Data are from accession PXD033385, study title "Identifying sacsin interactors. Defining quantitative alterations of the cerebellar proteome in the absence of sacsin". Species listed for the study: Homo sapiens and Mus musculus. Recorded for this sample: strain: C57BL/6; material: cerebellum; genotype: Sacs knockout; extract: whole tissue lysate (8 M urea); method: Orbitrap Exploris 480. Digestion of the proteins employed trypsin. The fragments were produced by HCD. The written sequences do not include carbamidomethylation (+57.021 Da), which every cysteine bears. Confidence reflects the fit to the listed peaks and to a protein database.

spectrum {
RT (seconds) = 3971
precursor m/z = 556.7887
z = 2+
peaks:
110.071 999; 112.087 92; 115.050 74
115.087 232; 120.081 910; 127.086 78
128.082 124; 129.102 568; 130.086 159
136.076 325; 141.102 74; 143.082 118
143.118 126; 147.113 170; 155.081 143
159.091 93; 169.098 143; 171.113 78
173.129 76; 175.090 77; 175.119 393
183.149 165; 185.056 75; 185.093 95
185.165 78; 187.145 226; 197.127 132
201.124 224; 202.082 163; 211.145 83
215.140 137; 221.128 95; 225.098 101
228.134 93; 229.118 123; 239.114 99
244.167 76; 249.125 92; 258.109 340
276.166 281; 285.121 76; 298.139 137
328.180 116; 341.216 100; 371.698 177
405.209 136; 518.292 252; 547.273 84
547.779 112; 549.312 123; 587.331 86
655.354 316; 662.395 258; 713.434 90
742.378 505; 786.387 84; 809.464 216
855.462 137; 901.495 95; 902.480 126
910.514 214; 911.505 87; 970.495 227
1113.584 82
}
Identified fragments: {"175.119": "y1 +R", "276.166": "y2 +T", "405.209": "y3 +E", "518.292": "y4 +I", "655.354": "y5 +H", "328.180": "y5^2", "742.378": "y6 +S", "371.698": "y6^2", "855.462": "y7 +L", "970.495": "y8 +D", "143.082": "b2 +AA", "258.109": "b3 +D", "298.139": "b6^2 +LSH", "115.087": "a2", "547.779": "precursor-H2O^2", "110.071": "imm. H", "112.087": "imm. R-NH3"}
Putative IDs:
1) AADLSHIETR [firm, 99%]
Monoisotopic mass: 1111.5622 Da
Precursor mass error: +0.6 ppm
Explained intensity: 40%
Bond coverage: 8 of 9
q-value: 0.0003
Source protein: Malate dehydrogenase, mitochondrial (Mdh2, P08249)
Position in protein: 65-74
Protein's organism: Mus musculus
Observed mass: 1111.563 Da